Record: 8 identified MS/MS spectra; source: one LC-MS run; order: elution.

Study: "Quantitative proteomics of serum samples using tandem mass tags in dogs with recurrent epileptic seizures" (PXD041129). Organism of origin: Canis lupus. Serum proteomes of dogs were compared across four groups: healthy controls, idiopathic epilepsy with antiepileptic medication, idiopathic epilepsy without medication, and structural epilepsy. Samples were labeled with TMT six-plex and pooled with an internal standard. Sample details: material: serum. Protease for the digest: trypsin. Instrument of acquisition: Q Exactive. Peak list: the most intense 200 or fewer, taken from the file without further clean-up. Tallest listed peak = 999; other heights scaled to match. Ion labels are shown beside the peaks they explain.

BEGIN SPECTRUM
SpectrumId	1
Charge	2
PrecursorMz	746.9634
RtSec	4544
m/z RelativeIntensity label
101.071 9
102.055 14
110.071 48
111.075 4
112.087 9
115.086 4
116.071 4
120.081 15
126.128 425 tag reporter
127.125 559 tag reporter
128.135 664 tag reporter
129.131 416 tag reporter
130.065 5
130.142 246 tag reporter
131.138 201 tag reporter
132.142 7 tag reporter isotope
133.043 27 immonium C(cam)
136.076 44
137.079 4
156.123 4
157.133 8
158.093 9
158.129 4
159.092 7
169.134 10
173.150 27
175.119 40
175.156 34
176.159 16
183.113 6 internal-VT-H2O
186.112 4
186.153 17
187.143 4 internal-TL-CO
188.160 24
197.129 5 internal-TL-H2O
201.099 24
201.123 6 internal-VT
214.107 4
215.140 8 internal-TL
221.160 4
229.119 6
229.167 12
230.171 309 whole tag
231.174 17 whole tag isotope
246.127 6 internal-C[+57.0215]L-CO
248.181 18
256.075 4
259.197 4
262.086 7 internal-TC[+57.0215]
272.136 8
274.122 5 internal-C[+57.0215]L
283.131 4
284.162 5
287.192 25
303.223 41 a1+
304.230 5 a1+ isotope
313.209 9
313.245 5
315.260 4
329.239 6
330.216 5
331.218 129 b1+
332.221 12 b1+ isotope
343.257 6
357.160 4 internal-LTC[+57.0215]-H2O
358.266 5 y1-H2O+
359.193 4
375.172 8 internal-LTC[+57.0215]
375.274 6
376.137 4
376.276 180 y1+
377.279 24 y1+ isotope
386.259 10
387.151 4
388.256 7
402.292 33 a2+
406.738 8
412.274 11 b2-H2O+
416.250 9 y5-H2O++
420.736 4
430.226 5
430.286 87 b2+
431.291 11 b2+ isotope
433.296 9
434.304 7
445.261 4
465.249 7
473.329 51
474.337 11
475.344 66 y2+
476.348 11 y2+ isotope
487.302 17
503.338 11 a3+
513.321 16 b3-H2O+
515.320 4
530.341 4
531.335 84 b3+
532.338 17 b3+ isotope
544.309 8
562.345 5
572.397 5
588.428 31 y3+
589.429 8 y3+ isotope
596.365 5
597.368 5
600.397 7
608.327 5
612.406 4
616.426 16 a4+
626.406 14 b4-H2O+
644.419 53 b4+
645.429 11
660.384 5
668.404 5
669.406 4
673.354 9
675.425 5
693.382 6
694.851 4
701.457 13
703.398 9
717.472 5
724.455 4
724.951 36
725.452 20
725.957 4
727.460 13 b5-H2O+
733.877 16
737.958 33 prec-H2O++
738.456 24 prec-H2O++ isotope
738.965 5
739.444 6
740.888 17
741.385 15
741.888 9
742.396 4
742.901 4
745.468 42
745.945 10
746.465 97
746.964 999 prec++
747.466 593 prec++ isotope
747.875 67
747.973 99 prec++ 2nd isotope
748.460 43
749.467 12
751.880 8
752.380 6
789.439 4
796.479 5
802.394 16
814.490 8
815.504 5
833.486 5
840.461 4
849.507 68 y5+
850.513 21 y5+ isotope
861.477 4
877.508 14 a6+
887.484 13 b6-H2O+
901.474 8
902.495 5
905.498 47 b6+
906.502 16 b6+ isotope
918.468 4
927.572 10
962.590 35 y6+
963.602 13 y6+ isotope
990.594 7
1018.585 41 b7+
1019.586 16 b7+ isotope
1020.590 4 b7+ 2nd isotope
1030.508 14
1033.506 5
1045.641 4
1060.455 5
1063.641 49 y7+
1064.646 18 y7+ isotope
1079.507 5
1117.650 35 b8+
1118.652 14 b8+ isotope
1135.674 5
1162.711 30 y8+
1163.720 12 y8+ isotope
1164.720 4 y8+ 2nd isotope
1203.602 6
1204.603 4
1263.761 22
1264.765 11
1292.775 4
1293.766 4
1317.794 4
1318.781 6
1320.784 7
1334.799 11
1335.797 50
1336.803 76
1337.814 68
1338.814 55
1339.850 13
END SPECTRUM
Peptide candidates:
1. [+229.1629]-TVTLTC[+57.0215]LVK[+229.1629] (prob. 0.99)
Intensity explained: 78%
Neutral mass: 1491.912 Da
Order not shown by the fragments: T5-C6

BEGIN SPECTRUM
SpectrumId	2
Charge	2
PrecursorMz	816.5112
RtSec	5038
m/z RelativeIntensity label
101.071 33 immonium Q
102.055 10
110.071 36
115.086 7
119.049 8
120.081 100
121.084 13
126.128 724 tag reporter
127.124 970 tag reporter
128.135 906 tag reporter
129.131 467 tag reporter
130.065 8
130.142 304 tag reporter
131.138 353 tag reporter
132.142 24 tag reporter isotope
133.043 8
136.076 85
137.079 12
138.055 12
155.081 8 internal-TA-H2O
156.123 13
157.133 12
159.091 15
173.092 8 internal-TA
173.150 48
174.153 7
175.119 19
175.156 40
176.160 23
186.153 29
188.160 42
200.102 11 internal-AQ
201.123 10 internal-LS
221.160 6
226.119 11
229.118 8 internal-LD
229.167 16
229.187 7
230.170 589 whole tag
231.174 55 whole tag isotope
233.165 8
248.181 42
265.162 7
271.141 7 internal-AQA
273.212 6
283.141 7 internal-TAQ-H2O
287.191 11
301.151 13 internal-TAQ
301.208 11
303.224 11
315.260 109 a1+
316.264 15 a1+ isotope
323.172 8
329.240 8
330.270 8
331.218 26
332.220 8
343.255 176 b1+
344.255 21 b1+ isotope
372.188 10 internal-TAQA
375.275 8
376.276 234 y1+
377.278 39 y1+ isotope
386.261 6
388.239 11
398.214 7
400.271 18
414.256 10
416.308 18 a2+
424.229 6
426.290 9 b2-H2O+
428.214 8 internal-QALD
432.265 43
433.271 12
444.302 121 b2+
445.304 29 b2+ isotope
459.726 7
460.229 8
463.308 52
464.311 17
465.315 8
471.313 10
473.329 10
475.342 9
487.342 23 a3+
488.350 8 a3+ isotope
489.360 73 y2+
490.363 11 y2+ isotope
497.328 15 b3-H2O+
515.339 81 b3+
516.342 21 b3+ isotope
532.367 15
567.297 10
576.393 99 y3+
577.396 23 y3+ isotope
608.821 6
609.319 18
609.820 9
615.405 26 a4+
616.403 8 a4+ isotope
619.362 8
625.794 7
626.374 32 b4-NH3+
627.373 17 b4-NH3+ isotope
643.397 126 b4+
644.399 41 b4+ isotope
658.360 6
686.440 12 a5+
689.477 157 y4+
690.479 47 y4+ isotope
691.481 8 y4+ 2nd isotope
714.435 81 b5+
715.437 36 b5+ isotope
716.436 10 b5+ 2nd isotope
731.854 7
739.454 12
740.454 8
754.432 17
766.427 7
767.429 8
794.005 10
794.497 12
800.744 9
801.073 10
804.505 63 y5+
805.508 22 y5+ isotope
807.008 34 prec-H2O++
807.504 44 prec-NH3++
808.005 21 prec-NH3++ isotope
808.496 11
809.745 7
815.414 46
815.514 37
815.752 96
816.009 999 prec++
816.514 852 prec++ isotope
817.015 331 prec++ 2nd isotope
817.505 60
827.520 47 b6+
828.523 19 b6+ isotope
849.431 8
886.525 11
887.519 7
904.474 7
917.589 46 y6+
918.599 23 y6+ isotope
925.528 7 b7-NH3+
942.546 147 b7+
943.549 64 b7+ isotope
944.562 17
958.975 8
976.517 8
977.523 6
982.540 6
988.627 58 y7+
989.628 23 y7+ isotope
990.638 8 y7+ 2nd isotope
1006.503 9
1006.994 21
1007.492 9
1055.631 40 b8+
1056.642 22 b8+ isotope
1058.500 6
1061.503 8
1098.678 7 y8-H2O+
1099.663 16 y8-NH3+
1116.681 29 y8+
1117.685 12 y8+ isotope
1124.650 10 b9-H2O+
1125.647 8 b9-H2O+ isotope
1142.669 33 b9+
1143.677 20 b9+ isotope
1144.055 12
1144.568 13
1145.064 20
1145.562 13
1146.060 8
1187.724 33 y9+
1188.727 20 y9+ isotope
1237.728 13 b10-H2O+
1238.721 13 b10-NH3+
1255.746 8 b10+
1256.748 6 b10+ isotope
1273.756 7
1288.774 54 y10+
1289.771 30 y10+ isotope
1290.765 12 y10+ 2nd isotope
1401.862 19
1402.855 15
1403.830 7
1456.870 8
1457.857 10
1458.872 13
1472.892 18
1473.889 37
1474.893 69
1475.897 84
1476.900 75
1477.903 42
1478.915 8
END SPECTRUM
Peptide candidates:
1. [+229.1629]-LTAQALDLSLK[+229.1629] as its M+1 isotope (prob. 0.99)
Intensity explained: 82%
Protein match: Inter-alpha-trypsin inhibitor heavy chain H3 (ITIH3, A0A8P0SJ97)
Neutral mass: 1631.008 Da (M+1 peak)
Order not shown by the fragments: none

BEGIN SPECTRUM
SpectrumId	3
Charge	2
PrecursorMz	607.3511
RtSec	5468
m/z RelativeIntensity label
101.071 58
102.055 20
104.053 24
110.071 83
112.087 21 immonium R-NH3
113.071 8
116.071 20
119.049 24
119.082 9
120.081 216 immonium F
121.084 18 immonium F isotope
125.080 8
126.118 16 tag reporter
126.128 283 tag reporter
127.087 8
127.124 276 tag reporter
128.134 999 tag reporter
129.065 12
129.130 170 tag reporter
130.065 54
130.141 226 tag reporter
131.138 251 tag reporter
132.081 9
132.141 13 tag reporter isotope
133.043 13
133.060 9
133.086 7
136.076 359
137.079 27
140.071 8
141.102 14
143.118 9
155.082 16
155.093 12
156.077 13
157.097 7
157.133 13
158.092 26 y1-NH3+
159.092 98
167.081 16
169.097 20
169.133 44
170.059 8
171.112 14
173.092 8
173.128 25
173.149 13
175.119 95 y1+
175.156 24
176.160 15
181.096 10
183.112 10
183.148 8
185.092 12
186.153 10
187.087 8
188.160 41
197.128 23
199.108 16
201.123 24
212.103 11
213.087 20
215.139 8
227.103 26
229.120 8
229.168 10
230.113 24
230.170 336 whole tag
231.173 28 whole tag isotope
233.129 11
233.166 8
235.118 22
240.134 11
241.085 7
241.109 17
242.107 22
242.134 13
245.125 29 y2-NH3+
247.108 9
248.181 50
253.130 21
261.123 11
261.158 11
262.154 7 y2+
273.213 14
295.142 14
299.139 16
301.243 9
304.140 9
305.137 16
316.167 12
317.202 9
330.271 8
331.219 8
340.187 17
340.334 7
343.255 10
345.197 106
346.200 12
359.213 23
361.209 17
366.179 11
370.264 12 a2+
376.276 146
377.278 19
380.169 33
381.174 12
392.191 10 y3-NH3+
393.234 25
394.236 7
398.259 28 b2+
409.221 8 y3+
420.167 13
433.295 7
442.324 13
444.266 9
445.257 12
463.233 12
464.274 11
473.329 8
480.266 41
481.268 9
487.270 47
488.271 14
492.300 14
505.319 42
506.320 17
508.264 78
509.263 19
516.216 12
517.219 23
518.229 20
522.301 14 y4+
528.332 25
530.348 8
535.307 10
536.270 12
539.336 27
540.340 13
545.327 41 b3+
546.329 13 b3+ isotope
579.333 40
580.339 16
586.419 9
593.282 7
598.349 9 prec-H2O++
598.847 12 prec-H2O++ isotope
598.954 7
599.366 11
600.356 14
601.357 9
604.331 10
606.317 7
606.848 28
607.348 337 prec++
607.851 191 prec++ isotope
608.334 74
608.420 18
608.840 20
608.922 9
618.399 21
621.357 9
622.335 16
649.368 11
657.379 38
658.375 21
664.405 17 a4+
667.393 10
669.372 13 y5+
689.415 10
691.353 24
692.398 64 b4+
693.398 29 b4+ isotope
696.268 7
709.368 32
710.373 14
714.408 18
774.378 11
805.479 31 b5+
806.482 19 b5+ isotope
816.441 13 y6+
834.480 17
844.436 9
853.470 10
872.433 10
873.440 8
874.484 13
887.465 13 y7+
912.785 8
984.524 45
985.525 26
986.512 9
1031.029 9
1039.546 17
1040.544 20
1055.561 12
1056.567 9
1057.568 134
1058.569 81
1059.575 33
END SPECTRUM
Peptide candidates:
1. [+229.1629]-PAFFIFSR (prob. 0.85)
2. other (prob. 0.15)
Intensity explained: 51%
Neutral mass: 1212.688 Da
Order not shown by the fragments: none

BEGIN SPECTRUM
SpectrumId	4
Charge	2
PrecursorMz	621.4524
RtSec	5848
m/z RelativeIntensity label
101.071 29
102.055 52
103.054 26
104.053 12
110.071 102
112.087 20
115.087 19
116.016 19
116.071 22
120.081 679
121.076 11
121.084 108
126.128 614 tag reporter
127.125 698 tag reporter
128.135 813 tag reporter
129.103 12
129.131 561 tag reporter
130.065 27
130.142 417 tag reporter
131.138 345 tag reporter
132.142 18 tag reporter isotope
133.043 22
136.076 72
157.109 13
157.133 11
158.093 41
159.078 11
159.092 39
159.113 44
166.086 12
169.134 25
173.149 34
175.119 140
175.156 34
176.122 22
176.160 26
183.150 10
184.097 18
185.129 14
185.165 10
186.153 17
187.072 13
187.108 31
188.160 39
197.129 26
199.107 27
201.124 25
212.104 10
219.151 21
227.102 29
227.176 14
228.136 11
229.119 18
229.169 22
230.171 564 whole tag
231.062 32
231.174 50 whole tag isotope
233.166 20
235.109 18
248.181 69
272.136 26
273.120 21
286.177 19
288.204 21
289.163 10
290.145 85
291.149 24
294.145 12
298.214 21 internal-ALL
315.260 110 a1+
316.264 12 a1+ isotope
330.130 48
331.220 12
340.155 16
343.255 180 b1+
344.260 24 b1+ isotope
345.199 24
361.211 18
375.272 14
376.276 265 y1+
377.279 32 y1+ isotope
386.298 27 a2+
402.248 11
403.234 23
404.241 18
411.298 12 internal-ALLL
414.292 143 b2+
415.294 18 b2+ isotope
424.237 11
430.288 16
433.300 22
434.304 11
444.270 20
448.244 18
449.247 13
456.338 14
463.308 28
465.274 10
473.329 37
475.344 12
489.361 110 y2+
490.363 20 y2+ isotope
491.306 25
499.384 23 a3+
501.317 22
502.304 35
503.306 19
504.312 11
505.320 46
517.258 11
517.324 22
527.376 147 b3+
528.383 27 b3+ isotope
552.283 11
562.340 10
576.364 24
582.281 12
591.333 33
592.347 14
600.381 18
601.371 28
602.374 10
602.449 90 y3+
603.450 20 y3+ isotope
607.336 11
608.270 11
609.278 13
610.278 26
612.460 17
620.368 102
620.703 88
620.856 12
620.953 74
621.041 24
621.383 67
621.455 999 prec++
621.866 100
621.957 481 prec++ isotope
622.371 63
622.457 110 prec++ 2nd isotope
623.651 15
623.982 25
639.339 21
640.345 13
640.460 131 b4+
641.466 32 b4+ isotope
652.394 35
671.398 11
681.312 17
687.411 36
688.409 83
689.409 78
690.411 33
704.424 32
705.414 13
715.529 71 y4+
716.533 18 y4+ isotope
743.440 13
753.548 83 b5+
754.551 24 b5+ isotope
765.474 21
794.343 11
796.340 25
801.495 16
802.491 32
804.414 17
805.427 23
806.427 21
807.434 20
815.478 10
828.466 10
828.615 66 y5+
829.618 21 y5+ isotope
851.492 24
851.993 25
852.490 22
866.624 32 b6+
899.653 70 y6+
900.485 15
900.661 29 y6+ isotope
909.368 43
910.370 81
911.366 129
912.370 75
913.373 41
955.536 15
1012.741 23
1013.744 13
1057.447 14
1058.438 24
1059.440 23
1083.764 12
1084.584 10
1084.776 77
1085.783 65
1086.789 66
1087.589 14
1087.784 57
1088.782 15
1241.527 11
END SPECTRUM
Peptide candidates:
1. [+229.1629]-LALLLLK[+229.1629] (prob. 0.99)
Intensity explained: 59%
Neutral mass: 1240.890 Da
Order not shown by the fragments: none

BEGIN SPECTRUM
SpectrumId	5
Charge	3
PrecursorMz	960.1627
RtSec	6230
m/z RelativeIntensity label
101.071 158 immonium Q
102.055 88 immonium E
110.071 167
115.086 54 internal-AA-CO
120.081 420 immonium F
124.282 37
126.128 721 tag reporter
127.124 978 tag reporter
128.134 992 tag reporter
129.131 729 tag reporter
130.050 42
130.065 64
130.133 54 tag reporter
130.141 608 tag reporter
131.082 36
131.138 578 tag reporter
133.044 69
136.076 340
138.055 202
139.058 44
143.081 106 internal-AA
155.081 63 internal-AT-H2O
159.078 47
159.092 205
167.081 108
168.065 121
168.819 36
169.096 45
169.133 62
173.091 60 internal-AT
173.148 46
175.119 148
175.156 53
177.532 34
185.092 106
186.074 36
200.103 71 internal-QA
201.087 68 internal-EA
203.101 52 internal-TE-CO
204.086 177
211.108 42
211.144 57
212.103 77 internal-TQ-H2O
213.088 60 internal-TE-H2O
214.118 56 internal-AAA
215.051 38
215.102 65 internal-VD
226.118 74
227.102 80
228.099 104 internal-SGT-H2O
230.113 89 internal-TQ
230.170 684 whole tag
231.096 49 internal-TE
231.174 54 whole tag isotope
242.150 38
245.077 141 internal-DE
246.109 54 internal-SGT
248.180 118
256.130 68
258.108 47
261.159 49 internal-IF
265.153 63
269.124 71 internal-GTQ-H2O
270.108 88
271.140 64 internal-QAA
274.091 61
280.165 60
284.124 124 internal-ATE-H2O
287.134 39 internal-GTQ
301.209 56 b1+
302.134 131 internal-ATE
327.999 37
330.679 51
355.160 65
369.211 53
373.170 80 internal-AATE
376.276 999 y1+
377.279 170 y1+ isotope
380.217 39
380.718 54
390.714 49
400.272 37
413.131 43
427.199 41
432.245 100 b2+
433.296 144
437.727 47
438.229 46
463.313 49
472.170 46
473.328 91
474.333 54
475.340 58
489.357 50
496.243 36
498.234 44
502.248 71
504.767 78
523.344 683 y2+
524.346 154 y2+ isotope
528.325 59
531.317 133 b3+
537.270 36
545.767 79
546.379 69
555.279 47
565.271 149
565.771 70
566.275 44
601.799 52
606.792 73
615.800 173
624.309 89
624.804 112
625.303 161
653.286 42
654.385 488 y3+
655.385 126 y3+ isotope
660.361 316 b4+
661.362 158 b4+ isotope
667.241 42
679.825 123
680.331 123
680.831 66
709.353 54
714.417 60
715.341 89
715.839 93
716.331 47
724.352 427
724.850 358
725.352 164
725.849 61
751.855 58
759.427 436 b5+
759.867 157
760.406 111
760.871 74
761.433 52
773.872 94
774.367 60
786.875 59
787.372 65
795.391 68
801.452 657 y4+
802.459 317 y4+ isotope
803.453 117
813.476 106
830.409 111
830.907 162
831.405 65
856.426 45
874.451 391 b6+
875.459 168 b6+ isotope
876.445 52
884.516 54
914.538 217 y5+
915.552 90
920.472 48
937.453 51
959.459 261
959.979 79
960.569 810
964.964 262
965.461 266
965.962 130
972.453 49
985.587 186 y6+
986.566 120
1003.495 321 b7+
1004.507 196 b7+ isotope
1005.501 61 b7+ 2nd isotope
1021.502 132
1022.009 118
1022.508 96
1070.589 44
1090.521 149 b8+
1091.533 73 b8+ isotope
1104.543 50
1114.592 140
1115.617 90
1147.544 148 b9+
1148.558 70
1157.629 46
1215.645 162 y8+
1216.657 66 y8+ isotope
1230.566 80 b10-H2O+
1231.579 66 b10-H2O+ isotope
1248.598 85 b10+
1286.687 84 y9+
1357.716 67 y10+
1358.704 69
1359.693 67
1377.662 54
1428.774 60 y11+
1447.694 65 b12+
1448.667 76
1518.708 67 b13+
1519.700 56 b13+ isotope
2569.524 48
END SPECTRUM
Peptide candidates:
1. [+229.1629]-AMVEVDESGTQAAAATEAIFMFK[+229.1629] as its M+3 isotope (prob. 0.99)
Intensity explained: 56%
Neutral mass: 2877.466 Da (M+3 peak)
Order not shown by the fragments: Q11-A12, T16-E17

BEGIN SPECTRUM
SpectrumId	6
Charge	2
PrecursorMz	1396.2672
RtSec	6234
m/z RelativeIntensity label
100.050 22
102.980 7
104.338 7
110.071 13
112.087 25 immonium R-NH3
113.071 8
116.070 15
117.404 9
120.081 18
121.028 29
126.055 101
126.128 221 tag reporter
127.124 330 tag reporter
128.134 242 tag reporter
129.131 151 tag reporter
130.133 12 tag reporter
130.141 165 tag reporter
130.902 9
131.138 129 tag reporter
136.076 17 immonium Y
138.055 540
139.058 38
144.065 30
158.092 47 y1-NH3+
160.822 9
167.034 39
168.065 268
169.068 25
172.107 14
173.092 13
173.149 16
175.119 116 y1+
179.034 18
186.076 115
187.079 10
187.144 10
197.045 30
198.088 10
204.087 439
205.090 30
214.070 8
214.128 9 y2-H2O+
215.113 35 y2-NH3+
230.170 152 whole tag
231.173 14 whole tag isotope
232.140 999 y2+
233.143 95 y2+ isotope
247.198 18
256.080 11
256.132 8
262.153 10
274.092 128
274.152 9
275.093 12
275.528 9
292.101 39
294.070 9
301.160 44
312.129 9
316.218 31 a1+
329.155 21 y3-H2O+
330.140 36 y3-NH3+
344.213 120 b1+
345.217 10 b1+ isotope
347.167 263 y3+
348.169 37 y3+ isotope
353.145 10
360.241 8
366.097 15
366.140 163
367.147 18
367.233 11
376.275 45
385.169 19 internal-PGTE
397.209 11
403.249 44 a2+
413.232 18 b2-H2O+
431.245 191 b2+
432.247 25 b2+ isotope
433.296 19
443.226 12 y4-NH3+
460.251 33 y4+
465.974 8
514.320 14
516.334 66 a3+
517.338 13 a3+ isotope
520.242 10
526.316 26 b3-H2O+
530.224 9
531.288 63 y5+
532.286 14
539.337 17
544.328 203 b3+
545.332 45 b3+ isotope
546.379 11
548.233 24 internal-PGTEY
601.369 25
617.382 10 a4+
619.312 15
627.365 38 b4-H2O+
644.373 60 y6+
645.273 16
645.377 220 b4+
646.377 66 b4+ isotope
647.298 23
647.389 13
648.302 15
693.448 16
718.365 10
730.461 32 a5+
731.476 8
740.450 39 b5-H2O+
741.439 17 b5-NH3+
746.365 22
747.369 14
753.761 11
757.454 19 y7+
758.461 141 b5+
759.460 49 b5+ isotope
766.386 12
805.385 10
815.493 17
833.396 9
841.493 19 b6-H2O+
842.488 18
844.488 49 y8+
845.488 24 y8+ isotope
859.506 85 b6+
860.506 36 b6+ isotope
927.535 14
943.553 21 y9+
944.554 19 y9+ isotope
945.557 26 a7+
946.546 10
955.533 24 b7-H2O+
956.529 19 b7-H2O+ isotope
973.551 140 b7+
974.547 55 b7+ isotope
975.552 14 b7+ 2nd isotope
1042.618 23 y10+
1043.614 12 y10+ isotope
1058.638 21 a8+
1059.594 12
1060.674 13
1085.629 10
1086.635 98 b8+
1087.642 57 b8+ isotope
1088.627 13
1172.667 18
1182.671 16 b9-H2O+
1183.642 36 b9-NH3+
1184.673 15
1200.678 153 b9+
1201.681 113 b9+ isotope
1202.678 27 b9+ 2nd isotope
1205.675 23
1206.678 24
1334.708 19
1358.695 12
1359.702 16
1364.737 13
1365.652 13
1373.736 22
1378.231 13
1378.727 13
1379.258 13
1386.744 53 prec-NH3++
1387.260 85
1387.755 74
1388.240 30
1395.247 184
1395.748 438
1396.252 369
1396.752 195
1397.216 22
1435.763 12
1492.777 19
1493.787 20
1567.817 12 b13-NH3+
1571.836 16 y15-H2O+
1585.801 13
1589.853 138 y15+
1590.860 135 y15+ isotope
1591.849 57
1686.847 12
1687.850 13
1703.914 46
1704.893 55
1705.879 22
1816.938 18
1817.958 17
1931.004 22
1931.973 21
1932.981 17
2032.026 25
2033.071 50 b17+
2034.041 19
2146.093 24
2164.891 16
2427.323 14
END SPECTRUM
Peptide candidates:
1. [+229.1629]-NSITLTNLNPGTEYVVSIIALN[+0.9840]GR as its M+2 isotope (prob. 0.90)
Intensity explained: 56%
Neutral mass: 2790.520 Da (M+2 peak)
Order not shown by the fragments: P10-Y14

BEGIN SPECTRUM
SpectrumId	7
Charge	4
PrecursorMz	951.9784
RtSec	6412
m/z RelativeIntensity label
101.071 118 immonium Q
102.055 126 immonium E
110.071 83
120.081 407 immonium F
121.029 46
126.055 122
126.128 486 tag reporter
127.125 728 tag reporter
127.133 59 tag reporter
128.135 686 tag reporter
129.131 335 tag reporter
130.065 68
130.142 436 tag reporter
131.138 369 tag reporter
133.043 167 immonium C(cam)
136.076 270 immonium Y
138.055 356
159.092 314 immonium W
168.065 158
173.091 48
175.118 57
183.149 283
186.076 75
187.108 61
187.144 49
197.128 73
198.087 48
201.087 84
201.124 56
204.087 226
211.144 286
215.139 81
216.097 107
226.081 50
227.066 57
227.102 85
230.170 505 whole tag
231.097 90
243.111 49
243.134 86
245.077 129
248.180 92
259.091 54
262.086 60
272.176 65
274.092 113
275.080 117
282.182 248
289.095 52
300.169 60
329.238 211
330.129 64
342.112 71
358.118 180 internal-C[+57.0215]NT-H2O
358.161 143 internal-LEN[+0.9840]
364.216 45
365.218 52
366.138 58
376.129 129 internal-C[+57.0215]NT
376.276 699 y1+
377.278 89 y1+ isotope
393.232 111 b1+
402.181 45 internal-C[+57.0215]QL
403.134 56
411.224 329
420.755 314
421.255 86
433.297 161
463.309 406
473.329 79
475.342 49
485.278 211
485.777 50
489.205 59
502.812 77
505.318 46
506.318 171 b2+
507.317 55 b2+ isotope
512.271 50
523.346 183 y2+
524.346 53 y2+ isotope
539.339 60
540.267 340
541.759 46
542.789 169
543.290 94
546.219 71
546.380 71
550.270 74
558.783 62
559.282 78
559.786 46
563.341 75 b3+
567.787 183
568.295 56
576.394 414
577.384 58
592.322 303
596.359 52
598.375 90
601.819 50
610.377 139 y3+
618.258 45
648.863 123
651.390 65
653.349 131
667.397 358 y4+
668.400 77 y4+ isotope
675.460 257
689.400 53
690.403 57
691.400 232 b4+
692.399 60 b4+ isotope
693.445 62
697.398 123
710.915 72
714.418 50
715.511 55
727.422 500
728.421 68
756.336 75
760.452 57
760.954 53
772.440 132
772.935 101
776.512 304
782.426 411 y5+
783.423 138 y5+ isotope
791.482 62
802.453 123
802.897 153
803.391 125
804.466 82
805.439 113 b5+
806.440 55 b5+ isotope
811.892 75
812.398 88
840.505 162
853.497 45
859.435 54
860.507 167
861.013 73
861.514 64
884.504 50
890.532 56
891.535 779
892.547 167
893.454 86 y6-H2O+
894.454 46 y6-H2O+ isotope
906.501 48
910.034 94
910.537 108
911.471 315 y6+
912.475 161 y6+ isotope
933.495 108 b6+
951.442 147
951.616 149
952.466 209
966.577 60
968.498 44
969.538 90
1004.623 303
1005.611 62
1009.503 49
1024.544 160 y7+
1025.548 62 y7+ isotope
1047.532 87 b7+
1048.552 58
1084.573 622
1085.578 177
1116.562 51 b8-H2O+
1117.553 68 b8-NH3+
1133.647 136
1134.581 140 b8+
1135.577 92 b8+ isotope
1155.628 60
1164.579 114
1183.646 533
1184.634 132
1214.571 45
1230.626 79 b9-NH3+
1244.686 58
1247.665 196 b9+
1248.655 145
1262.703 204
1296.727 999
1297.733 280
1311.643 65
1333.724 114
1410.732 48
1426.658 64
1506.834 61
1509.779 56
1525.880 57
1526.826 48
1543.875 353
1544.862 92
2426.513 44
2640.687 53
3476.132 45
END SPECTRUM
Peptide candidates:
1. [+229.1629]-YIGQNQNSIC[+57.0215]NTLLWLTENC[+57.0215]QLEN[+0.9840]GSFK[+229.1629] as its M+1 isotope (prob. 0.90)
Intensity explained: 35%
Neutral mass: 3803.884 Da (M+1 peak)
Order not shown by the fragments: C10-Q21

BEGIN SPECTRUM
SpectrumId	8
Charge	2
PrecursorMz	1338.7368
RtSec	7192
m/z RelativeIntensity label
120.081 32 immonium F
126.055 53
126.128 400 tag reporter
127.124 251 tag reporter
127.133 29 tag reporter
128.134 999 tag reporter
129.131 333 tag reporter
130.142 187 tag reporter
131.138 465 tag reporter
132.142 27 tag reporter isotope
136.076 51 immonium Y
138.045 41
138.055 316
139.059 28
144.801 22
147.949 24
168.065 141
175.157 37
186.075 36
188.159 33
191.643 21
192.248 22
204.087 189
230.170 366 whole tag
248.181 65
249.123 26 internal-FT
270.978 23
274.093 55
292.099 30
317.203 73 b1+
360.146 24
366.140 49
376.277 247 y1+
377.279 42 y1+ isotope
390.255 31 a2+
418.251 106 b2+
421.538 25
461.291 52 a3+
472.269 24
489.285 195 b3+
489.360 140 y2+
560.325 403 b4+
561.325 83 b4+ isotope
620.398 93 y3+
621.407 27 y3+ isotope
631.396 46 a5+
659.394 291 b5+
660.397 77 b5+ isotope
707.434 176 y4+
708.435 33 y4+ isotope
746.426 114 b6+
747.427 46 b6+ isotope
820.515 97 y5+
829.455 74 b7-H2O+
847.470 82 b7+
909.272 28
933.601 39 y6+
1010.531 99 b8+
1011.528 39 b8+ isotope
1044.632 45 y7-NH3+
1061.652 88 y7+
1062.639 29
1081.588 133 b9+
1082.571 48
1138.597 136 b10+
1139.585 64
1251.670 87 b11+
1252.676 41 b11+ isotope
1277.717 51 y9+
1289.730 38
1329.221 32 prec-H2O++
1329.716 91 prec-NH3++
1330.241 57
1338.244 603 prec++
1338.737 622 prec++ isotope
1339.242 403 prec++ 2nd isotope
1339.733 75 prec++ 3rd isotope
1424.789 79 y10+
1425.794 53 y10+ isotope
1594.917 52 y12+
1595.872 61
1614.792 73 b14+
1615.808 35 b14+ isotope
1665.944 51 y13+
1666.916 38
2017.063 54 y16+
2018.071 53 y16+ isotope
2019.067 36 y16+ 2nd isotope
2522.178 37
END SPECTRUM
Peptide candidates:
1. [+229.1629]-STAAVSTYAGIFTDQLLSMLK[+229.1629] as its M+1 isotope (prob. 0.99)
Intensity explained: 84%
Protein match: Apolipoprotein C-II (APOC2, P12278)
Neutral mass: 2675.459 Da (M+1 peak)
Order not shown by the fragments: T13-D14